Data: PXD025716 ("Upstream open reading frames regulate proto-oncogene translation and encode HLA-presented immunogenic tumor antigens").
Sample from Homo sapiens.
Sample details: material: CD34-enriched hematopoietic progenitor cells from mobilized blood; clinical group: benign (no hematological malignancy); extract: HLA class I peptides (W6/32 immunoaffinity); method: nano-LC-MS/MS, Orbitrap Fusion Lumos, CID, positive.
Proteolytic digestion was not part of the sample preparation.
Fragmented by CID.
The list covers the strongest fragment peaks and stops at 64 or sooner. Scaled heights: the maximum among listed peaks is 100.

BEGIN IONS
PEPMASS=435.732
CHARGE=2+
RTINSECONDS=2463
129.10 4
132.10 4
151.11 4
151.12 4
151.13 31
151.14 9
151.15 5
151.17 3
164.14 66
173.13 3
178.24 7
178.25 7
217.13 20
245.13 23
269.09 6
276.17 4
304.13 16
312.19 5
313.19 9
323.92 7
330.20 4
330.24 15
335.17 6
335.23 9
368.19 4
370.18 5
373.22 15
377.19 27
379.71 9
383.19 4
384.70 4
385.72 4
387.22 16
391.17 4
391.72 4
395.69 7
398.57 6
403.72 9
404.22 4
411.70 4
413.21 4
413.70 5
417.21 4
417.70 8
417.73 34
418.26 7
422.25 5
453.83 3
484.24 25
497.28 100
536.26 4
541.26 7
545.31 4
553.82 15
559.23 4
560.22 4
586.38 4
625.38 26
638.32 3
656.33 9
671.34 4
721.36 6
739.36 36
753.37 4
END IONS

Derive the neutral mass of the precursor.
869.449 Da, from (m/z − 1.00728) × 2.

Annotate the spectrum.
132.10 -> y1 +L, 330.20 -> y3 +PT, 387.22 -> y4 +G, 413.21 -> b4, 484.24 -> b5 +A, 541.26 -> b6 +G, 638.32 -> b7 +P, 739.36 -> b8 +T, 312.19 -> y3-H2O, 656.33 -> y7-H2O, 753.37 -> y8-H2O

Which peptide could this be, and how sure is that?
VPTDAGPTL
Match probability: 99%

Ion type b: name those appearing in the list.
b4, b5, b6, b7 and b8.

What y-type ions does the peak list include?
y1, y3 and y4.

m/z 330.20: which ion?
The peak at m/z 330.20 comes from y3, that is, the last 3 residues (PTL), charge 1+.

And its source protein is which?
Protein NYNRIN (NYNRIN, Q9P2P1), residues 686 to 694.